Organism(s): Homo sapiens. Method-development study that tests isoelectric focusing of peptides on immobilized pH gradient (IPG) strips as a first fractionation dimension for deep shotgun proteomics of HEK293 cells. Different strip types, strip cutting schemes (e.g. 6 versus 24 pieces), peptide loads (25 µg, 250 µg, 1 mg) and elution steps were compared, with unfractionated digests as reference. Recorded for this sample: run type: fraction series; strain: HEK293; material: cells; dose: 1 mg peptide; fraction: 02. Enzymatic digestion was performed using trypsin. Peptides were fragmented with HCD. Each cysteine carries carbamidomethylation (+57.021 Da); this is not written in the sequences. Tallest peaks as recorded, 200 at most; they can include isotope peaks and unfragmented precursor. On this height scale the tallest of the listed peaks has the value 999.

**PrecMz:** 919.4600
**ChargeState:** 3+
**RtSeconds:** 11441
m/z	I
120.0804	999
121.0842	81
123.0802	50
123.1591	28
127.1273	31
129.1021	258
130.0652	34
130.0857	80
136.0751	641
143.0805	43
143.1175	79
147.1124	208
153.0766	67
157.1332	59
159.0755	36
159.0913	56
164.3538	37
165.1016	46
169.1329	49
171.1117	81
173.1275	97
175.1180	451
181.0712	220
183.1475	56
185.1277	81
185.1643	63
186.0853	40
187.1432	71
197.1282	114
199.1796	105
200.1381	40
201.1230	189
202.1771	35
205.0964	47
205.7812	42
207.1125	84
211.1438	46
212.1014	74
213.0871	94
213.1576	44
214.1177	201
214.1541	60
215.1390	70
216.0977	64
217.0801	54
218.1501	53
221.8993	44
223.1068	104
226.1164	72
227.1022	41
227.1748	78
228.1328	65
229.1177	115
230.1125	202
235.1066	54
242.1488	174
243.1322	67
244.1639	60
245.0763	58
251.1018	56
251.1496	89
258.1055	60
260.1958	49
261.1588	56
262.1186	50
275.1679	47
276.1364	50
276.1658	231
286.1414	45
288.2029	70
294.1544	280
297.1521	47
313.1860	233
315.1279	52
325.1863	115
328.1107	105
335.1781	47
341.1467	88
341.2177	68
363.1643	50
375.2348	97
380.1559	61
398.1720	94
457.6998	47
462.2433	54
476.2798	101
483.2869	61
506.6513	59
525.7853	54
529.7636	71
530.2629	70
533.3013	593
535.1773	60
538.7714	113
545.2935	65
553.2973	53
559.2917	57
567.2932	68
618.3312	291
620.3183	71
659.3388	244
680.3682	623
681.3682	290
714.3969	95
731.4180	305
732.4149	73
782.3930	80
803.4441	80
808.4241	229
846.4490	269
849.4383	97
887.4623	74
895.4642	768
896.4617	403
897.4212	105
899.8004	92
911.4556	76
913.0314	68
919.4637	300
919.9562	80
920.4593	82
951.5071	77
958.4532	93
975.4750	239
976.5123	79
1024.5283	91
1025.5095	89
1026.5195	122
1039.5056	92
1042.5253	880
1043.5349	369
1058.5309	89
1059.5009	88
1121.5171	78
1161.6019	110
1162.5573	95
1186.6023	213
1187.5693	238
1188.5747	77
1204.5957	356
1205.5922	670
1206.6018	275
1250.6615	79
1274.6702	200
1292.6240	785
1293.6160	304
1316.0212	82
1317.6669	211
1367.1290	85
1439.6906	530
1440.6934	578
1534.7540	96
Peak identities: [(175.1180, "y1"), (276.1658, "y2"), (375.2348, "y3"), (476.2798, "y4"), (533.3013, "y5"), (680.3682, "y6"), (808.4241, "y7"), (895.4642, "y8"), (1042.5253, "y9"), (1205.5922, "y10"), (1292.6240, "y11"), (1439.6906, "y12"), (181.0712, "b1"), (294.1544, "b2"), (618.3312, "b5"), (731.4180, "b6"), (846.4490, "b7"), (975.4750, "b8"), (538.7714, "b9 2+"), (1204.5957, "b10"), (1317.6669, "b11"), (659.3388, "b11 2+"), (1024.5283, "y9-H2O"), (1025.5095, "y9-NH3"), (714.3969, "b6-NH3"), (958.4532, "b8-NH3"), (1058.5309, "b9-H2O"), (1059.5009, "b9-NH3"), (529.7636, "b9-H2O 2+"), (1187.5693, "b10-NH3"), (1534.7540, "b13-NH3"), (153.0766, "a1"), (159.0755, "int(GT)"), (173.1275, "int(TV-CO)"), (183.1475, "int(LP-CO)"), (199.1796, "int(LL-CO)"), (200.1381, "int(NL-CO)"), (201.1230, "int(TV)"), (205.0964, "int(FG)"), (207.1125, "int(FS-CO)"), (211.1438, "int(LP)"), (212.1014, "int(PN)"), (214.1541, "int(QI-CO)"), (216.0977, "int(SQ)"), (217.0801, "int(DE-CO)"), (223.1068, "int(SY-CO)"), (227.1748, "int(LL)"), (228.1328, "int(NL)"), (229.1177, "int(LD)"), (230.1125, "int(TQ)"), (235.1066, "int(FS)"), (242.1488, "int(QI)"), (245.0763, "int(DE)"), (251.1018, "int(SY)"), (261.1588, "int(IF)"), (325.1863, "int(LPN)"), (341.2177, "int(NLL)"), (363.1643, "int(FSQ)"), (380.1559, "int(FSY-H2O)"), (398.1720, "int(FSY)"), (553.2973, "int(PNLLD)"), (120.0804, "imm F"), (136.0751, "imm Y"), (121.0842, "imm F M+1"), (530.2629, "b9-H2O 2+ M+1"), (681.3682, "y6 M+1"), (732.4149, "b6 M+1"), (896.4617, "y8 M+1"), (1043.5349, "y9 M+1"), (1188.5747, "b10-NH3 M+1"), (1206.6018, "y10 M+1"), (1440.6934, "y12 M+1")]
Assignment: (+43.01)-HLPNLLDETQIFSYFSQFGTVTR
Reliability: confident
PTMs: carbamylation on the N-terminus; Monoisotopic mass: 2755.3606 Da; Backbone bonds with an ion: 20 of 22; Organism: Homo sapiens; Precursor neutral mass: 2755.358 Da; Residues the ladder does not order: P3-L5